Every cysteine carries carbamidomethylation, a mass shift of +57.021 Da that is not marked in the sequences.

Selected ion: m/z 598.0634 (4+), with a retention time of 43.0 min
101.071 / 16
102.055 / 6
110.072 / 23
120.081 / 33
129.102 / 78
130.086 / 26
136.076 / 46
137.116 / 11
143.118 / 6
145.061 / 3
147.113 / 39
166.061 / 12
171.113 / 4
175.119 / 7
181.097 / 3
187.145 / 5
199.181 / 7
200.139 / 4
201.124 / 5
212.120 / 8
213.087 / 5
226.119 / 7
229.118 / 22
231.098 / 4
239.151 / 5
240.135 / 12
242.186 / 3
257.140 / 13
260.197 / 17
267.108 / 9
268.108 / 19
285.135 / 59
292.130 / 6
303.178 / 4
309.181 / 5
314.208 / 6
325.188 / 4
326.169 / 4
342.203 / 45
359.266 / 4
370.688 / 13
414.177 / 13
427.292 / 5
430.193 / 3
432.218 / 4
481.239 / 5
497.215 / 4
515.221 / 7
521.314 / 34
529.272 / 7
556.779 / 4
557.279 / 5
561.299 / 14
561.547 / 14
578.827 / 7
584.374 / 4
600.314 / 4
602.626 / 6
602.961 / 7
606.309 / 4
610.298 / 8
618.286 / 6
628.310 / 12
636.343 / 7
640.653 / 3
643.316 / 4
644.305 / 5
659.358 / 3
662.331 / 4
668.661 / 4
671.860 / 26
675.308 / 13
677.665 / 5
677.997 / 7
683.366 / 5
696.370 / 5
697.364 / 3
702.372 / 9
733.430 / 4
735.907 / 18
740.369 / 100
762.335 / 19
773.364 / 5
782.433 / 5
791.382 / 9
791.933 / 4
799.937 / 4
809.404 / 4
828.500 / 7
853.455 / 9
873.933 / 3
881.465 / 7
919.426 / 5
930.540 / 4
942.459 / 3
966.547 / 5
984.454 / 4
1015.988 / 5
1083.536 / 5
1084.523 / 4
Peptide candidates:
#1 FHETLYQKADDGRPFPQVIK	99%
Formula: C110H165N29O31; Calculated mass: 2388.2226 Da; Matched intensity: 58%; From protein: Fructose-bisphosphate aldolase A (ALDOA, P04075); Protein's organism: Homo sapiens; Observed mass: 2388.224 Da
Peaks accounted for:
imm. Q: 101.071
imm. E: 102.055
imm. H: 110.072
imm. F: 120.081
y1-H2O: 129.102
y1-NH3: 130.086
imm. Y: 136.076
y1: 147.113
internal-KA: 200.139
internal-ET-H2O: 213.087
internal-PQ: 226.119
internal-ET: 231.098
y2-H2O: 242.186
a2: 257.140
y2: 260.197
internal-HE: 267.108
b2: 285.135
internal-YQ: 292.130
internal-PQV: 325.188
y3: 359.266
b3: 414.177
internal-KADD: 430.193
internal-HETL: 481.239
b4-H2O: 497.215
b4: 515.221
y9++: 521.314
y19++++: 561.299
y19++++ isotope: 561.547
y10++: 578.827
y5: 584.374
a5: 600.314
b15+++: 602.626
b15+++ isotope: 602.961
b5-H2O: 610.298
b5: 628.310
y11++: 636.343
y17+++: 659.358
y12++: 671.860
b17+++: 677.665
b17+++ isotope: 677.997
y18+++: 702.372
y13++: 735.907
b6-H2O: 773.364
y14++: 799.937
y7: 828.500
y15++: 881.465
b7: 919.426
b17++: 1015.988

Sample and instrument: Source organism: Homo sapiens. Experimental condition: strain: MCF-7; material: cell lysate; method: SILAC, Q Exactive; silac pair: MCF-7 vs MCF-7 control. Fragmentation was carried out by HCD.